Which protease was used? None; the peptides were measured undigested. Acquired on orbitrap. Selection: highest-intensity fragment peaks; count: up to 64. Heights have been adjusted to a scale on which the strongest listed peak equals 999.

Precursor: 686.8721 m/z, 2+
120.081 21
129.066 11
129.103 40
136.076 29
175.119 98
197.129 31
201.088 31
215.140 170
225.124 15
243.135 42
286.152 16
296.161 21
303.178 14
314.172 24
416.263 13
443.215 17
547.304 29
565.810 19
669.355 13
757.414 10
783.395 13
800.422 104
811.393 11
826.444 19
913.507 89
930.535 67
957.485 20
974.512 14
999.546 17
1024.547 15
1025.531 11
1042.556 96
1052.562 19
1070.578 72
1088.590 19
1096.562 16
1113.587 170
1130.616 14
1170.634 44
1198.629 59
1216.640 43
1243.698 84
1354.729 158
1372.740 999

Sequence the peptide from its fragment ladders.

With m/z 686.8721 and charge 2+, the precursor has a neutral mass of 1371.730 Da.

Beginning at water plus a proton (19.018), read the y ions from the C-terminus:
y1 175.119: +156.101 = R
y2 303.178: +128.059 = Q
y3 416.263: +113.085 = L/I
y4 547.304: +131.041 = M
y? 930.535: +383.231 = an unread stretch
y? 1130.616: +200.081 = possibly A + E, or C + P
y? 1243.698: +113.082 = L/I
From the final y ion to the full peptide (MH+): 129.04 = E

Beginning at a proton (1.007), read the b ions from the N-terminus:
b2 243.135: +242.128 = possibly E + L/I, or K + N
b3 314.172: +71.037 = A
b4 443.215: +129.043 = E
b? 826.444: +383.229 = an unread stretch
b? 957.485: +131.041 = M
b? 1070.578: +113.093 = L/I
b? 1198.629: +128.051 = Q
Beyond the last b ion, up to the whole peptide (MH+, less water): 156.10 = R

These singly charged ions give only part of the sequence: ELAE<383.229>MLQR. L is written for L/I.

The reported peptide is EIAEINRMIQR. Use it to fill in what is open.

INR weighs 383.228, for the gap of 383.229.
Peptide mass: 1371.729 Da (calculated).

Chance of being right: 85%
Runners-up: EIAELNRMIQR (15%)
Fragment matches (first sequence): y1 = 175.119, y2 = 303.178, y3 = 416.263, y4 = 547.304, y7 = 930.535, y9 = 1130.616, y9^2+ = 565.810, y10 = 1243.698, b2 = 243.135, b3 = 314.172, b4 = 443.215, b7 = 826.444, b8 = 957.485, b9 = 1070.578, b10 = 1198.629, y2-NH3 = 286.152, y6-NH3 = 800.422, y7-NH3 = 913.507, y8-NH3 = 1042.556, y9-NH3 = 1113.587, b2-H2O = 225.124, b3-H2O = 296.161, b9-H2O = 1052.562, a2 = 215.140, a10 = 1170.634, p = 1372.740, int AE = 201.088